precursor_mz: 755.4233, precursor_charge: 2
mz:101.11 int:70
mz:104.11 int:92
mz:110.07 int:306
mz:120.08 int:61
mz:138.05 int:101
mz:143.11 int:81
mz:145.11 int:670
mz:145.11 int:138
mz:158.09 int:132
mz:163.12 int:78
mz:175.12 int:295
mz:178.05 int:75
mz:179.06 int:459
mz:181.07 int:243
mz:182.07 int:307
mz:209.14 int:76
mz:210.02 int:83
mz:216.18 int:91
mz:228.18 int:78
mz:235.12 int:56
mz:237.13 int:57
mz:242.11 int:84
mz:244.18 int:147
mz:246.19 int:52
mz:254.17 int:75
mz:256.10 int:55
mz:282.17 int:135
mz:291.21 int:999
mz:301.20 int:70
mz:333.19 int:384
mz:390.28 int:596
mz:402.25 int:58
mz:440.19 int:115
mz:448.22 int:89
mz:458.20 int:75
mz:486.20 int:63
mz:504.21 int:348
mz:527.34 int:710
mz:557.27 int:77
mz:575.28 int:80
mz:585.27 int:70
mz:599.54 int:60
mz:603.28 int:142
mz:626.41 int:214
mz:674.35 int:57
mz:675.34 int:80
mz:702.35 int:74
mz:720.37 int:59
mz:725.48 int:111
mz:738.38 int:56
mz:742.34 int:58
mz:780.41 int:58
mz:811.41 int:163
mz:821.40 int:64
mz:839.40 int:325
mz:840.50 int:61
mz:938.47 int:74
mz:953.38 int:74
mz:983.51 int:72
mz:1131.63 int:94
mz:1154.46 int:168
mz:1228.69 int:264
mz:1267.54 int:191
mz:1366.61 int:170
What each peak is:
291.21,y1 +K(itraq4)
390.28,y2 +V
527.34,y3 +H
626.41,y4 +V
725.48,y5 +V
840.50,y6 +D
1131.63,y9 +GSF
1228.69,y10 +P
282.17,b1 +(itraq4)-H
983.51,b8
254.17,a1
242.11,int(PGS)
504.21,int(PGSFD)
603.28,int(PGSFDV)
110.07,immonium H
120.08,immonium F
145.11,intact tag
Assignment: (itraq4)-HPGSFDVVHVK(itraq4) [high, 99%]
PTMs: an iTRAQ 4-plex tag on the N-terminus and an iTRAQ 4-plex tag on K11 | Share of listed intensity explained: 47% | Bonds covered: 8 of 10 | Neutral mass: 1508.832 Da

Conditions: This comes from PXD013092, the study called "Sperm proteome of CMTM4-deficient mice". The sample is from Mus musculus. Recorded for this sample: material: sperm; itraq mix: Cmtm4 knockout and wild type. Protease used: trypsin. Mass spectrometer used: Q Exactive.